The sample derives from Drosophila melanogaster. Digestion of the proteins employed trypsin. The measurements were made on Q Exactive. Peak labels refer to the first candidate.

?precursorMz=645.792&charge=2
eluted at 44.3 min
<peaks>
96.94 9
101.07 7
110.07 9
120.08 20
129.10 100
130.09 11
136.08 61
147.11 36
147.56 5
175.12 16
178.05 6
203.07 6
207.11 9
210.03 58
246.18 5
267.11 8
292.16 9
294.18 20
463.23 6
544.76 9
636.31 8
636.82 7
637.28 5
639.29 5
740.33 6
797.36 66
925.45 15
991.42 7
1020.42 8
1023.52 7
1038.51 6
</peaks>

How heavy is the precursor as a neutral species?
Computed: 1289.569 Da. Method: (m/z − 1.00728) × 2.

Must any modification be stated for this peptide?
Yes, the peptide bears carbamidomethylation on C7.

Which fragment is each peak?
immonium F 120.08
y1-H2O 129.10
y1-NH3 130.09
immonium Y 136.08
y1 147.11
b2 203.07
int. YK 292.16
y2 294.18
y8^2 463.23
y9^2 544.76
precursor-NH3^2 637.28
y5 639.29
y6 740.33
y7 797.36
y8 925.45

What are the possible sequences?
SDYKGTC[+57.0215]NAFK
Certainty: 99%

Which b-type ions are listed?
b2.

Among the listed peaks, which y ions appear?
y1, y2, y5, y6, y7, y8 and y9.

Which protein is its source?
Unconventional myosin ID (Myo31DF, Q23978), residues 241 to 251.

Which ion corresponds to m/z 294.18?
m/z 294.18 is y2: the last 2 residues (FK), charge 1+.